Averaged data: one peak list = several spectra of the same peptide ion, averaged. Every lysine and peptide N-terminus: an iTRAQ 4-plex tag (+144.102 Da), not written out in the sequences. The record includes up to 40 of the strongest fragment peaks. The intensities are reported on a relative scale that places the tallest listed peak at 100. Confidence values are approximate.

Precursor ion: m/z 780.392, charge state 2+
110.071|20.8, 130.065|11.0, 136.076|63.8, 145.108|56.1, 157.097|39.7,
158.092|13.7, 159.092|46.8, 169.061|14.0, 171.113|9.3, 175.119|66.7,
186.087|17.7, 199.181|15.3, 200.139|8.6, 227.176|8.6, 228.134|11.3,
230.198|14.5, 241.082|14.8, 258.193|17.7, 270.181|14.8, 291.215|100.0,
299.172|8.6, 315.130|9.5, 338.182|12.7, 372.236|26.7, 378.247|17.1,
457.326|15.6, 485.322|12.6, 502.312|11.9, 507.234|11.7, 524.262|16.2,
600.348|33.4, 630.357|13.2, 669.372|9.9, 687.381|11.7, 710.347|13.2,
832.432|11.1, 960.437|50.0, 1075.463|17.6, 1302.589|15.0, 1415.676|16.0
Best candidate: LNIDSYWWYR
Confidence: almost certain
Modified residues: only the fixed ones | Chemical formula: C73[13C]3H102N17[15N]O18 | Intensity explained: 62% | Order not fixed by the main ion series: none
Matched peaks: 136.076 = Imm-Y, 145.108 = cleaved tag, 158.092 = y1-NH3, 159.092 = Imm-W, 175.119 = y1, 200.139 = int. NI-CO, 228.134 = int. NI, 230.198 = a1, 258.193 = b1, 338.182 = y2, 372.236 = b2, 457.326 = a3, 485.322 = b3, 507.234 = y3-NH3, 524.262 = y3, 600.348 = b4, 669.372 = b5-H2O, 687.381 = b5, 710.347 = y4, 832.432 = b6-H2O, 960.437 = y6, 1075.463 = y7, 1302.589 = y9

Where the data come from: Sample from Plasmodium falciparum. These are HCD spectra.